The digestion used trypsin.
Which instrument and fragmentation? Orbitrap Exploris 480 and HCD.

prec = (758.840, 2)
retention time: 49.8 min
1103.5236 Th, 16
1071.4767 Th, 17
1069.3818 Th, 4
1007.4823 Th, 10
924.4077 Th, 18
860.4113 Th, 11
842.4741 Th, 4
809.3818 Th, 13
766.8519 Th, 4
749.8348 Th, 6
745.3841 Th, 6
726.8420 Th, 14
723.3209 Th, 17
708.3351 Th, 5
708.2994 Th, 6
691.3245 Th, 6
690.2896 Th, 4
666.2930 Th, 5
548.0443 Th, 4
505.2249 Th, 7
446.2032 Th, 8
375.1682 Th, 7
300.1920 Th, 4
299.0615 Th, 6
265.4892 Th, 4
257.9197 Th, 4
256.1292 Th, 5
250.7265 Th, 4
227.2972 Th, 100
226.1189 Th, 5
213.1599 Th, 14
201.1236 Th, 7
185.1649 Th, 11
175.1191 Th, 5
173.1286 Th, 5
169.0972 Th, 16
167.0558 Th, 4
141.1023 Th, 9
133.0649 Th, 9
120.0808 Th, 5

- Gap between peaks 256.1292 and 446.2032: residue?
  They sit 190.0740 apart, and that matches tryptophan (W) with oxidation to kynurenine (residue mass 190.0742).

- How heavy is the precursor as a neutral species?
  1515.665 Da. Working: subtract the proton mass 1.00728 from the m/z, then multiply by 2.

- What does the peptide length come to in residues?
  Residues: 13.

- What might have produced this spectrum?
  APSW(kyn)FDTGLSEM(ox)R 0.90

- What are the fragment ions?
    175.1191 y1
  708.3351 y6
  809.3818 y7
  924.4077 y8
  1071.4767 y9
  723.3209 y12++
  169.0972 b2
  256.1292 b3
  446.2032 b4
  708.2994 b6
  745.3841 y7-CH4SO
  860.4113 y8-CH4SO
  1007.4823 y9-CH4SO
  691.3245 y12-CH4SO++
  690.2896 b6-H2O
  141.1023 a2
  726.8420 parent-CH4SO++
  749.8348 parent-H2O++
  375.1682 int PSW(kyn)
  120.0808 F immonium

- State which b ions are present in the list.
  b2, b3, b4 and b6.